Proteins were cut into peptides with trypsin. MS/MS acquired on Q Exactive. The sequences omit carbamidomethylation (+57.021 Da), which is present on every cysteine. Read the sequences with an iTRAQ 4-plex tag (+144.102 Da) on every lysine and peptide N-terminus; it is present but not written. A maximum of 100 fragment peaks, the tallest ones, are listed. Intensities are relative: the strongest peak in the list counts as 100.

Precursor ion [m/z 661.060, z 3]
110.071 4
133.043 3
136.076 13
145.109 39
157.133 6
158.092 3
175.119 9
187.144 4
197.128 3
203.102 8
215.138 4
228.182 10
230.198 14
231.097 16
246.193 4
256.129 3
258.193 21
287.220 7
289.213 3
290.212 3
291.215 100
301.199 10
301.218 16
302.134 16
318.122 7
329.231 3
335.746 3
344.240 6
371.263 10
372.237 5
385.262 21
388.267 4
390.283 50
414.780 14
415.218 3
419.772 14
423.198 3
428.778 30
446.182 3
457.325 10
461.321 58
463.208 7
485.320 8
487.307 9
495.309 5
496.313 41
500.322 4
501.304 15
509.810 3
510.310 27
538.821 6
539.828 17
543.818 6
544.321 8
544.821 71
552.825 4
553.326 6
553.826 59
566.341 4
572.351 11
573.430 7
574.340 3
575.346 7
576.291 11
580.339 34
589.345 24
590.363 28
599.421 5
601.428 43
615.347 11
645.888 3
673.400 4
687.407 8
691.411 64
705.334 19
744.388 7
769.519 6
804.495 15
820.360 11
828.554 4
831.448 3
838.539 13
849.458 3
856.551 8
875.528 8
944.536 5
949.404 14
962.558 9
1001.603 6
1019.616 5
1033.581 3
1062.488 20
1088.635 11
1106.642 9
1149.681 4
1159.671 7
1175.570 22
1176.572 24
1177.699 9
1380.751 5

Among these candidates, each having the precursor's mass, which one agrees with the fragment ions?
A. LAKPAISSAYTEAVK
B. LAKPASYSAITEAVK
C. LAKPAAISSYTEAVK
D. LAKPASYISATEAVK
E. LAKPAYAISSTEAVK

B
Matched fragment ions of the b and y series: 14 for A, 23 for B, 13 for C, 18 for D and 13 for E.

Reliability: 0.99
Identified fragments:
136.076 immonium Y
145.109 cleaved tag
187.144 int(IT-CO)
197.128 int(IT-H2O)
203.102 int(TE-CO)
215.138 int(IT)
230.198 a1
231.097 int(TE)
256.129 int(PAS)
258.193 b1
291.215 y1
301.218 b3^2+
302.134 int(TEA)
329.231 b2
344.240 int(AK)
385.262 b5^2+
390.283 y2
415.218 int(AITE)
419.772 b6-H2O^2+
428.778 b6^2+
461.321 y3
501.304 b7-H2O^2+
510.310 b7^2+
544.821 b8-H2O^2+
553.826 b8^2+
572.351 y4-H2O
573.430 a3
580.339 b9-H2O^2+
589.345 b9^2+
590.363 y4
601.428 b3
645.888 b10^2+
673.400 y5-H2O
687.407 b11-H2O^2+
691.411 y5
769.519 b5
804.495 y6
828.554 a6
838.539 b6-H2O
856.551 b6
875.528 y7
962.558 y8
1001.603 b7-H2O
1019.616 b7
1088.635 b8-H2O
1106.642 b8
1159.671 b9-H2O
1380.751 y12